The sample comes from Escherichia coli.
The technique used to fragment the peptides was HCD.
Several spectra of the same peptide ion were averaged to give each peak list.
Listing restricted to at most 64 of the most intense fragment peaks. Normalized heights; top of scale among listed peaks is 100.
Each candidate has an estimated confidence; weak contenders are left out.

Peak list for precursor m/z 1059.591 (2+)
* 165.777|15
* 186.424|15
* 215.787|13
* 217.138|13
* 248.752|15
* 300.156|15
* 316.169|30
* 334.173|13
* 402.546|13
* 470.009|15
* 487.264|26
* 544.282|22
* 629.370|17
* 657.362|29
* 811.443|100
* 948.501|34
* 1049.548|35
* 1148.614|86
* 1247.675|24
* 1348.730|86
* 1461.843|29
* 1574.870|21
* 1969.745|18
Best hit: LMAVELLTVVTHPLNPSQR [99%]
Modifications: none
Explained intensity: 76%
Backbone bonds with an ion: 10 of 18
Protein: Cyclic di-GMP phosphodiesterase PdeH (pdeH, P37646)
Location: 44-62
Peak assignments: 217.138 [a2] | 300.156 [internal-AVE] | 316.169 [b3] | 487.264 [y4] | 544.282 [b5] | 629.370 [a6] | 657.362 [b6] | 811.443 [y7] | 948.501 [y8] | 1049.548 [y9] | 1148.614 [y10] | 1247.675 [y11] | 1348.730 [y12]